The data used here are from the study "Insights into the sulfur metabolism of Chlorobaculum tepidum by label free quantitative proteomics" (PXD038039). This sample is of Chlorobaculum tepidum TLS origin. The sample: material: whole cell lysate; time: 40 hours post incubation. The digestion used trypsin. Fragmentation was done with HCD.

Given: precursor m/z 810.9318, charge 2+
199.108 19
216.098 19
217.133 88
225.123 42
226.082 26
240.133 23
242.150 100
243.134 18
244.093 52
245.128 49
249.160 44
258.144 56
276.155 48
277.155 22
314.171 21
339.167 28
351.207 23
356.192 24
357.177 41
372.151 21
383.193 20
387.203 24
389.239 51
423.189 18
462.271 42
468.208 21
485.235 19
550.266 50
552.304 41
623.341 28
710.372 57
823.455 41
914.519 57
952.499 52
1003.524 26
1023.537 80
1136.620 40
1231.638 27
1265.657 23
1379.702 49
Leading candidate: LQNELAELSAYLEK
Chance of being right: 0.90
Alternative assignments: none
Molecular formula: C72H117N17O25 | Theoretical neutral mass: 1619.8407 Da | Cleavages seen: 11 of 13 | Source protein: DNA-directed RNA polymerase subunit beta (rpoB, Q8KG15) | Protein positions: 361-374 | Taxon: Chlorobaculum tepidum | Measured neutral mass: 1619.849 Da | Order not fixed by the main ion series: L1-Q2, E13-K14
Matched peaks:
* 216.098 = int NE-CO
* 225.123 = b2-NH3
* 226.082 = int NE-H2O
* 242.150 = b2
* 243.134 = int EL
* 244.093 = int NE
* 249.160 = int YL-CO
* 258.144 = y2-H2O
* 276.155 = y2
* 277.155 = int YL
* 314.171 = int ELA
* 339.167 = b3-NH3
* 356.192 = b3
* 357.177 = int NEL
* 372.151 = int QNE
* 389.239 = y3
* 468.208 = b4-NH3
* 485.235 = b4
* 552.304 = y4
* 623.341 = y5
* 710.372 = y6
* 823.455 = y7
* 952.499 = y8
* 1023.537 = y9
* 1136.620 = y10
* 1265.657 = y11
* 1379.702 = y12